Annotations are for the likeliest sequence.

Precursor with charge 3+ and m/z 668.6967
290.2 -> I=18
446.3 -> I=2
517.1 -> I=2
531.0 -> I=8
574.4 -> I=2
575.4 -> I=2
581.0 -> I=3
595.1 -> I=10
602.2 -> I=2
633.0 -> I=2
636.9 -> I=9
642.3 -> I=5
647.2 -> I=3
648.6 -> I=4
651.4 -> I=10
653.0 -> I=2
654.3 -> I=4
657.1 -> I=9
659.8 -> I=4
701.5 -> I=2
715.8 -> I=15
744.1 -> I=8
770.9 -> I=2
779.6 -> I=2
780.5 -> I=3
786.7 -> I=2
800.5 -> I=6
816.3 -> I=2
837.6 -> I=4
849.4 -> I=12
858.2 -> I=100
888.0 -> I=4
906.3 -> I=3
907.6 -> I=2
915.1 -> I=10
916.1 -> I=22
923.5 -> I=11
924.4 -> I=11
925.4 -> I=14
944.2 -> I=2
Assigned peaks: y2 at 290.2, b5^2 at 531.0, b3 at 574.4, b6^2 at 595.1, b7-18^2 at 642.3, b7^2 at 651.4, y10^2 or b8^2 at 715.8, b9^2 at 744.1, y11^2 at 780.5, b10^2 at 800.5, y7 at 816.3, y12^2 at 837.6, b11-17^2 or b11-18^2 at 849.4, b11^2 at 858.2
Call: (+229.16)-TNEK(+229.16)EQLQGLN(+0.98)DR [0.99]
PTMs: a TMT 6/10/11-plex tag on the N-terminus, a TMT 6/10/11-plex tag on K4 and deamidation on N11; Molecular formula: C78[13C]8H144N22[15N]2O30; Mass error: -0.3 ppm; Explained intensity: 60%; Backbone bonds with an ion: 9 of 12; Protein's organism: Homo sapiens; Measured neutral mass: 2003.068 Da

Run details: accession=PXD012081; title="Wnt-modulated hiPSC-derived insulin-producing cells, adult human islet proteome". Species of origin: Homo sapiens. Conditions of this sample: run type: fraction series; material: hiPSC-derived pancreatic endocrine cells and adult pancreatic islets (mixed in TMT pool); extract: basic pH reversed-phase peptide fraction. Protein digestion was performed with trypsin. Tandem mass spectra were obtained on Orbitrap Fusion by means of CID fragmentation. Low-resolution MS/MS; allow 0.5 m/z on fragment masses.